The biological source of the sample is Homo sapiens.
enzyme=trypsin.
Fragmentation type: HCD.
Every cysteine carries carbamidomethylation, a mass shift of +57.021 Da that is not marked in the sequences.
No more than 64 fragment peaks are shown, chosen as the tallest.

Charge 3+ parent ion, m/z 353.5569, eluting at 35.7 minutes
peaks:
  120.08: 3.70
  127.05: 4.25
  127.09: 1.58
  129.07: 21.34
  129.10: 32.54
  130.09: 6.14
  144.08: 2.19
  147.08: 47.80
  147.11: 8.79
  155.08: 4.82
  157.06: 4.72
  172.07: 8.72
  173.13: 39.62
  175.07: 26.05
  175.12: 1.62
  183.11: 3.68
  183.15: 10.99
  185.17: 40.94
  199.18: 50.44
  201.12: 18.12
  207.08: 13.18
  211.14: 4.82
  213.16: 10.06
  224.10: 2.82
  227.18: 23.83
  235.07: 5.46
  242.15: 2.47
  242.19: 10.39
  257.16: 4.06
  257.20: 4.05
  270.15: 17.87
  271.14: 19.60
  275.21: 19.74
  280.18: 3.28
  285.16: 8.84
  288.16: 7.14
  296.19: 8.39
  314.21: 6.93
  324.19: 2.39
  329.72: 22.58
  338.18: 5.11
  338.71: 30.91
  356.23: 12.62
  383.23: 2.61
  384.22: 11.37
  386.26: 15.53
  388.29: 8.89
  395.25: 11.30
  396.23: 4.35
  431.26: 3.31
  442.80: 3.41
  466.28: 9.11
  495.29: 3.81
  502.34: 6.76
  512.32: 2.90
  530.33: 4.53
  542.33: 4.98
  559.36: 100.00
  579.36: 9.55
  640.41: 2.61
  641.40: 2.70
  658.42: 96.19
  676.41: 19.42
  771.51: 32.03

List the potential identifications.
SSLLVGNLKK
Conf.: 99%
Alternatives: none close

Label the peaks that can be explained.
mz,ion
147.11,y1
275.21,y2
388.29,y3
502.34,y4
559.36,y5
280.18,y5++
658.42,y6
329.72,y6++
771.51,y7
386.26,y7++
442.80,y8++
175.07,b2
288.16,b3
129.10,y1-H2O
130.09,y1-NH3
257.20,y2-H2O
542.33,y5-NH3
641.40,y6-NH3
157.06,b2-H2O
270.15,b3-H2O
383.23,b4-H2O
147.08,a2
144.08,int GN-CO
172.07,int GN
173.13,int SL-CO
183.11,int SL-H2O
185.17,int LV-CO
199.18,int LL-CO
201.12,int SL
213.16,int LV
227.18,int LL
242.19,int LK
271.14,int VGN
285.16,int GNL
314.21,int SLL
356.23,int NLK
384.22,int LVGN

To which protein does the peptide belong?
Polyhomeotic-like protein 2 (PHC2, Q8IXK0), residues 590 to 599.